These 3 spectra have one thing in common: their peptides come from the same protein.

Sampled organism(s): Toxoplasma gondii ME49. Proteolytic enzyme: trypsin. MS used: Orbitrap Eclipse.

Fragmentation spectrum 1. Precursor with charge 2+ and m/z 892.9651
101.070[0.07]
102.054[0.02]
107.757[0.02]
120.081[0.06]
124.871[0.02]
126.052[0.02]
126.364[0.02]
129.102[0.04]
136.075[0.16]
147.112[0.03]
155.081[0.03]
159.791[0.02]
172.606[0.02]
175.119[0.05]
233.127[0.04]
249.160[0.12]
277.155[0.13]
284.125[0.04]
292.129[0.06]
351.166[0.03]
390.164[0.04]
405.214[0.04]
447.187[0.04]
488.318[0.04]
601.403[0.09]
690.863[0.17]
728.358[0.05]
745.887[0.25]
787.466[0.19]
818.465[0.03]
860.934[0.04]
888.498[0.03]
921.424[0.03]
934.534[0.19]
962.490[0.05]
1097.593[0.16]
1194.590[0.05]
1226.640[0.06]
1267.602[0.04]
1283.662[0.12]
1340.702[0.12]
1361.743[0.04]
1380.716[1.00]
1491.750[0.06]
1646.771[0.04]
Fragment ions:
y1+ 175.119
y4+ 488.318
y5+ 601.403
y7+ 787.466
y8+ 934.534
y9+ 1097.593
y10+ 1226.640
y11+ 1283.662
y12+ 1380.716
y12++ 690.863
b2+ 277.155
b3+ 405.214
y13-NH3+ 1491.750
y13-H2O++ 745.887
a2+ 249.160
internal PG 155.081
internal PGE 284.125
internal YQ 292.129
internal PGEY 447.187
Imm-Q 101.070
Imm-E 102.054
Imm-F 120.081
Imm-Y 136.075
Best match: IYQPGEYFGEISILR
Reliability: 99%
Lower-ranked matches: none close

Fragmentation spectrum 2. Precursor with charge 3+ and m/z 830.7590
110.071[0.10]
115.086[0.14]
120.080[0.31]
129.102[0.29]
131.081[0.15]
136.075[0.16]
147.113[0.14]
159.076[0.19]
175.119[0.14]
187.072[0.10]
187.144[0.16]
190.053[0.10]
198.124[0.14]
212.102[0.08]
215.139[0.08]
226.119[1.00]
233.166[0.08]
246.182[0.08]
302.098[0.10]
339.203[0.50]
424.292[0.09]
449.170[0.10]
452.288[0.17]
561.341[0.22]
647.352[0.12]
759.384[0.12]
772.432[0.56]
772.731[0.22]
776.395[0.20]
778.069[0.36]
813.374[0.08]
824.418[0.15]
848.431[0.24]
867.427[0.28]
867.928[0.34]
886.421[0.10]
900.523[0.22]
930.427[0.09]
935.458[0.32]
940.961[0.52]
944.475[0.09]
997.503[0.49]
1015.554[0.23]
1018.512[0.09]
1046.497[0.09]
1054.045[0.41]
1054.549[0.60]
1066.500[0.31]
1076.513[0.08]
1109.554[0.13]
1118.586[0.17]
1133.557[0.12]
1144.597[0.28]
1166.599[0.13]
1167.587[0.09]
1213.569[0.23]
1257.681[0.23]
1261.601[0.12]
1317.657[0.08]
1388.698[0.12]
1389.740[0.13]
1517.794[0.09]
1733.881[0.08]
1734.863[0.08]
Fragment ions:
y1+ 147.113
y2+ 246.182
y5+ 561.341
y7+ 772.432
y8+ 900.523
y9+ 1015.554
y10+ 1144.597
y11+ 1257.681
y12+ 1388.698
y13+ 1517.794
y13++ 759.384
y15++ 867.427
y16++ 940.961
y17++ 997.503
y18++ 1054.045
y20++ 1166.599
y20+++ 778.069
b2+ 159.076
y1-H2O+ 129.102
y19-NH3++ 1109.554
a2+ 131.081
internal PQL 339.203
internal PQLL 452.288
Imm-F 120.080
y15++ iso1 867.928
y18++ iso1 1054.549
Best match: SAPQLLFSEEMLEDKPNPFAVK
Reliability: 99%
Lower-ranked matches: none close

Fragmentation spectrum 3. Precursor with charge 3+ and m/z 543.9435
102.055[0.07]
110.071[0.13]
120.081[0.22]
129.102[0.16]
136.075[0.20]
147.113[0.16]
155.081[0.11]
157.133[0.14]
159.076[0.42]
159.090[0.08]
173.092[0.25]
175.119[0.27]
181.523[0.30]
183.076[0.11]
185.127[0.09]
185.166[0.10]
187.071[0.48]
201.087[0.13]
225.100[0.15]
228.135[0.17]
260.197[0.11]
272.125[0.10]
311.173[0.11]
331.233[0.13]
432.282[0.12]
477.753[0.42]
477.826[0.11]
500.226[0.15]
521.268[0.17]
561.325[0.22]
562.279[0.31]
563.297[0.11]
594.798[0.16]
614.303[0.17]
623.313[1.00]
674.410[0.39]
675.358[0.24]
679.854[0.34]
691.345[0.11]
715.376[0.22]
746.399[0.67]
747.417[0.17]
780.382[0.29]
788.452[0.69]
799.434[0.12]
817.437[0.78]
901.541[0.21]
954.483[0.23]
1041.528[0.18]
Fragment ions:
y1+ 175.119
y4+ 562.279
y5+ 675.358
y6+ 746.399
y7+ 817.437
y8+ 954.483
y8++ 477.753
y9+ 1041.528
y9++ 521.268
y10++ 594.798
y11++ 623.313
y12++ 679.854
y13++ 715.376
b2+ 201.087
b3+ 272.125
y11-H2O++ 614.303
b2-H2O+ 183.076
a1+ 102.055
a2+ 173.092
internal AL-CO 157.133
internal AL 185.127
internal SH 225.100
internal LN 228.135
Imm-H 110.071
Imm-F 120.081
Best match: EAALGFSHAALNC[Carbamidomethyl]LR
Reliability: 99%
Lower-ranked matches: none close

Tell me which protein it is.
Cyclic nucleotide-binding domain-containing protein (TGME49_219070, S8EN17).